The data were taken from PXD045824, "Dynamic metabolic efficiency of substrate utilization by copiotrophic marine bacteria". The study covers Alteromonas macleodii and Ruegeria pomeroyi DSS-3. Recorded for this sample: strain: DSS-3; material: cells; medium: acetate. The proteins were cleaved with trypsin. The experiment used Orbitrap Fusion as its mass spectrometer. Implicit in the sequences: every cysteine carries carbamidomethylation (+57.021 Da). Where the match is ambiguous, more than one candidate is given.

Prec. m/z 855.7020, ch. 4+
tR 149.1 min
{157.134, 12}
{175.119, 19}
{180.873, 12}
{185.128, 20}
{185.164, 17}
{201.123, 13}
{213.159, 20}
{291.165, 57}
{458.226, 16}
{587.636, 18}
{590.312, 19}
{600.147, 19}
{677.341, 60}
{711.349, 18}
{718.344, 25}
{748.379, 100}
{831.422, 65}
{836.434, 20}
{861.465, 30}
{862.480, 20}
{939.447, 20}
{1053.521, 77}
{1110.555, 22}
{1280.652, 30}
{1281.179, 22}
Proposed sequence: LKKEDHDITDSPVSPSQLGGIIDLIASDAISGK (60%)
Observed mass: 3418.779 Da
Peaks accounted for: 291.165 y3, 590.312 y6, 677.341 y7, 748.379 y8, 861.465 y9